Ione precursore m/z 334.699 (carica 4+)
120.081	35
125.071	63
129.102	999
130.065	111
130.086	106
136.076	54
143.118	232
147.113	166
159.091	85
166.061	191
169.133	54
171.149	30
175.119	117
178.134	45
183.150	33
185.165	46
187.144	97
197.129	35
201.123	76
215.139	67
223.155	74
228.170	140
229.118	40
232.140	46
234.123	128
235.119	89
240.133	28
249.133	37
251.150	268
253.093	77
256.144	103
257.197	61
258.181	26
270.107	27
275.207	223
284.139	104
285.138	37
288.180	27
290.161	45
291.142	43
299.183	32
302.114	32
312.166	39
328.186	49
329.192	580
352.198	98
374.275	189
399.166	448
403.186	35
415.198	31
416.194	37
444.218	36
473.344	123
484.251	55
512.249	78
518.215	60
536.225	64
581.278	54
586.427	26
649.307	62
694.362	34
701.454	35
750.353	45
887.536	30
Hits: {"TIHPWDIVVKK": 0.99}
Theoretical neutral mass: 1334.7711 Da; Precursor neutral mass: 1334.767 Da
Annotated peaks:
| m/z | ion |
|---|---|
| 129.10 | y1-H2O |
| 130.09 | y1-NH3 |
| 147.11 | y1 |
| 159.09 | imm W |
| 187.14 | a2 |
| 197.13 | b2-H2O |
| 215.14 | b2 |
| 257.20 | y2-H2O |
| 258.18 | y2-NH3 |
| 275.21 | y2 |
| 328.19 | int DIV |
| 352.20 | b3 |
| 374.28 | y3 |
| 399.17 | int PWD |
| 415.20 | int WDI |
| 473.34 | y4 |
| 512.25 | int PWDI |
| 536.23 | int HPWD |
| 586.43 | y5 |
| 701.45 | y6 |
| 750.35 | b6 |
| 887.54 | y7 |

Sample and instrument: The peptides result from digestion with trypsin. MS instrument: Q Exactive | fragmentation: HCD.